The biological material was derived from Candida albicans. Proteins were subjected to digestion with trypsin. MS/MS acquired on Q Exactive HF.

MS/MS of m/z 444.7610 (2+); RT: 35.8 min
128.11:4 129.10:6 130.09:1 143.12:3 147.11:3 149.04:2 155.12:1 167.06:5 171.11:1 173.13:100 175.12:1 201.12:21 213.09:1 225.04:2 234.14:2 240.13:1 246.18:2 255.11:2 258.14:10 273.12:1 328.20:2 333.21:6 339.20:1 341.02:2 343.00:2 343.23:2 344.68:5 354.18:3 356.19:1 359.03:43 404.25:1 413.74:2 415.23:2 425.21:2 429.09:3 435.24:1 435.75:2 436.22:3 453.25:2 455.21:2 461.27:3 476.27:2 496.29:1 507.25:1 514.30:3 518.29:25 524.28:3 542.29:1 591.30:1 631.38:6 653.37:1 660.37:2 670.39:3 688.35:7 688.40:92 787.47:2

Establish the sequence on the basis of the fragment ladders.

The precursor is at m/z 444.7610, its charge is 2+, and its neutral mass is 887.507 Da.

y series, C-terminal end first, starting from the mass of water plus a proton (19.018):
y1 147.11: +128.09 = K
y2 246.18: +99.07 = V
y3 333.21: +87.03 = S
y4 404.25: +71.04 = A
y5 461.27: +57.02 = G
y6 518.29: +57.02 = G
y7 631.38: +113.09 = L/I
y8 688.40: +57.02 = G
y9 787.47: +99.07 = V
Difference between MH+ and the last y ion: 101.04 = T

b series, reading in from the N-terminus, initial value a proton (1.007):
b2 201.12: +200.11 = a gap, perhaps L/I + S, or T + V
b3 258.14: +57.02 = G

With a calculated mass of 887.508 Da, TVGIGGASVK is the matched peptide. Note that the steps do not separate L from I.

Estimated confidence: 99%
Fragment assignments: 129.10 is y(1)-H2O; 130.09 is y(1)-NH3; 143.12 is GI-CO internal; 147.11 is y(1); 171.11 is GI internal; 173.13 is a(2); 201.12 is b(2); 240.13 is b(3)-H2O; 246.18 is y(2); 258.14 is b(3); 273.12 is GGAS internal; 333.21 is y(3); 404.25 is y(4); 435.75 is p-H2O^2+; 461.27 is y(5); 518.29 is y(6); 631.38 is y(7); 670.39 is y(8)-H2O; 688.40 is y(8); 787.47 is y(9)